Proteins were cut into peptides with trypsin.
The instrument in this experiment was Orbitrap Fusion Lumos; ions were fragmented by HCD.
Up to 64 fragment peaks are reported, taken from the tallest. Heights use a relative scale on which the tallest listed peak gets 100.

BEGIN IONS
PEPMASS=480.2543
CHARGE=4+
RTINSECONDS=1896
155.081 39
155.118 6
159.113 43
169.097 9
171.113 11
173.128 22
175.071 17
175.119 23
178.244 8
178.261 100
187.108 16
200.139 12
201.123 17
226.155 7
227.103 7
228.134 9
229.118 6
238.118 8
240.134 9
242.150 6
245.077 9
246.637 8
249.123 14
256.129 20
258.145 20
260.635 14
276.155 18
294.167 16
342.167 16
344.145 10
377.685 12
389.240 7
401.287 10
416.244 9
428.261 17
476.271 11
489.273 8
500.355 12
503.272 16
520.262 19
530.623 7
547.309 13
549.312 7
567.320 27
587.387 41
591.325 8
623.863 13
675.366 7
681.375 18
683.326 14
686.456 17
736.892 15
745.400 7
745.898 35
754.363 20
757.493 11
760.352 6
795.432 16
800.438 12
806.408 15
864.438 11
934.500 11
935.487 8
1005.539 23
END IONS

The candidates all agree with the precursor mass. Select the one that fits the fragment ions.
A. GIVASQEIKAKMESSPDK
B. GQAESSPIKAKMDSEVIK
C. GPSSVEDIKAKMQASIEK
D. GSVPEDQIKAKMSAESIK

GPSSVEDIKAKMQASIEK, labeled C.

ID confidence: very high
Annotated peaks: 155.081 (b2+) | 258.145 (y2-H2O+) | 276.155 (y2+) | 344.145 (internal-VED) | 389.240 (y3+) | 416.244 (y11+++) | 476.271 (y4+) | 503.272 (y9++) | 530.623 (y14+++) | 547.309 (y5+) | 567.320 (y10++) | 623.863 (y11++) | 675.366 (y6+) | 681.375 (y12++) | 736.892 (y13-H2O++) | 745.898 (y13++) | 795.432 (y14++) | 806.408 (y7+) | 934.500 (y8+) | 1005.539 (y9+)